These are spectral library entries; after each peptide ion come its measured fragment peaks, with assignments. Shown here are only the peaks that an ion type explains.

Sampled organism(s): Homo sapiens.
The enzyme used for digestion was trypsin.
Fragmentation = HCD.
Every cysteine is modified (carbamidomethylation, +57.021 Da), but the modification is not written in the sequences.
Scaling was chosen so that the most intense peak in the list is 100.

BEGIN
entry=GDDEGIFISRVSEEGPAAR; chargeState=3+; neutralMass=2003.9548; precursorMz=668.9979
MZ            Rel. Int. [%] assignment
917.465       9.6           y17++ M+1
916.964       6.1           y17++
859.451       10.2          y16++
816.386       10.2          y8
794.930       48.4          y15++
766.922       13.9          y14++ M+1
766.422       12.7          y14++
709.877       100.0         y13++
700.869       5.5           y13-H2O++
636.342       27.9          y12++
600.315       7.3           y6
579.800       21.8          y11++
536.288       5.5           y10++
471.269       21.1          y5
414.249       5.2           y4
302.100       13.3          int DEG
288.084       16.4          b3
245.078       11.0          int DE
217.083       6.2           int SE
201.124       16.2          int IS
175.120       13.2          y1
173.130       13.4          int IS-CO
173.057       14.8          b2
171.113       6.2           int GI
169.098       6.5           int PA
145.062       6.6           a2
143.119       8.5           int GI-CO
143.082       5.8           int AA
120.082       22.9          immonium F
102.056       5.6           immonium E
END
ID confidence: firm, 99%

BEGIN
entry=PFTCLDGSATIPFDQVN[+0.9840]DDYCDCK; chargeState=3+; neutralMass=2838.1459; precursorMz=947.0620
MZ            Rel. Int. [%] assignment
1676.595      15.3          y13
1432.486      19.8          y11
1189.413      24.7          y9
1145.526      27.2          b11-H2O
1090.347      79.2          y8
1050.456      24.5          b10
1032.452      100.0         b10-H2O
949.409       14.6          b9
931.398       32.3          b9-H2O
878.363       8.9           b8
860.361       17.5          b8-H2O
838.818       69.6          y13++
830.309       15.0          y13-NH3++
791.344       15.8          b7
734.322       50.9          b6
619.292       17.5          b5
506.209       21.6          b4
488.216       69.2          int PFDQ
360.157       80.9          int PFD
346.178       15.5          b3
245.130       50.1          b2
244.094       19.1          int DQ
217.135       81.3          a2
215.140       28.9          int TI
211.145       19.8          int IP
183.150       22.6          int IP-CO
147.113       35.4          y1
136.077       25.1          immonium Y
133.044       17.0          immonium C(cam)
129.103       27.3          y1-H2O
120.082       35.7          immonium F
101.072       9.2           immonium Q
END
ID confidence: firm, 99%

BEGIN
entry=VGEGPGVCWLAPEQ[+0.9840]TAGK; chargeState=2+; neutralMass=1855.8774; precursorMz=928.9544
MZ            Rel. Int. [%] assignment
1261.596      47.1          y11
1101.559      21.9          y10
919.938       5.6           prec-H2O++
915.480       26.4          y9
802.397       77.5          y8
786.383       15.7          y15++
777.373       4.3           y15-H2O++
757.872       34.0          y14++
731.361       100.0         y7
713.350       11.0          y7-H2O
596.307       11.8          b7
578.295       15.5          b7-H2O
568.314       4.4           a7
505.263       14.2          y5
497.236       10.3          b6
479.226       12.9          b6-H2O
422.206       4.6           b5-H2O
414.183       5.9           int PGVC
376.222       25.2          y4
356.147       10.4          int PEQ[+0.9840]
311.174       5.1           int GPGV
275.172       10.8          y3
254.150       4.6           int PGV
244.094       14.7          int GEG
212.104       11.8          int GPG
204.135       14.7          y2
187.073       11.1          int GE
169.098       5.2           int AP
155.082       10.2          int GP
147.114       17.8          y1
133.044       5.2           immonium C(cam)
130.087       10.2          y1-NH3
129.103       22.7          a2
102.056       4.7           immonium E
END
ID confidence: firm, 99%

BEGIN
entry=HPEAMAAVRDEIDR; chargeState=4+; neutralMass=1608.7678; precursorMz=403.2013
MZ            Rel. Int. [%] assignment
885.448       2.2           y7-NH3
786.375       5.7           y6-NH3
728.355       3.1           y13-NH3++
647.300       8.9           y5
637.278       4.9           b6
629.293       2.1           y5-H2O
588.799       5.2           y10++ M+1
588.298       5.0           y10++
566.241       18.1          b5
548.231       7.2           b5-H2O
538.247       3.2           a5
532.275       7.3           y4
522.777       100.0         y9++
514.268       4.9           y4-H2O
487.258       69.2          y8++
451.740       30.7          y7++
443.226       2.4           y7-NH3++
442.241       2.5           int AVRD
435.200       53.5          b4
417.190       16.9          b4-H2O
407.204       7.0           a4
364.163       10.2          b3
346.152       32.4          b3-H2O
298.141       10.4          int PEA
290.147       4.1           y2
273.120       3.4           y2-NH3
235.120       24.4          b2
227.103       4.6           int PE
217.109       1.8           b2-H2O
199.109       1.8           int PE-CO
175.120       30.1          y1
158.093       3.8           y1-NH3
143.082       2.4           int AA
115.087       4.3           int AA-CO
112.088       1.9           immonium R-NH3
110.072       5.6           immonium H
END
ID confidence: firm, 99%

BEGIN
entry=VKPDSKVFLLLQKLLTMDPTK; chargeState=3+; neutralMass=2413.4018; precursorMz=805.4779
MZ            Rel. Int. [%] assignment
1400.831      3.6           y12
1287.748      5.9           y11
1174.658      6.7           y10
1158.640      2.4           y10-NH3 M+1
1157.635      2.3           y10-NH3
1094.135      48.5          y19++
1085.627      4.4           y19-NH3++
1085.121      2.2           y19-H2O++
1046.601      10.2          y9
1046.112      3.6           y18++ M+1
1045.609      2.5           y18++
1036.116      4.6           b18++ M+1
1035.613      2.3           b18++
988.095       5.7           y17++
918.505       12.8          y8
880.534       2.8           y15++
748.971       2.4           b13++
729.759       20.2          y19+++
692.334       9.4           y6
674.358       4.8           int PDSKVF
591.283       3.4           y5
527.286       7.1           b5
509.275       4.1           b5-H2O
460.245       5.2           y4
428.217       6.2           int KPDS
345.216       36.7          y3
327.205       2.9           y3-H2O
300.121       2.7           int PDS
248.163       2.8           y2
228.172       14.1          b2
216.136       2.3           int SK
213.089       3.5           int PD
147.114       5.5           y1
129.103       100.0         y1-H2O
120.082       3.1           immonium F
END
ID confidence: firm, 99%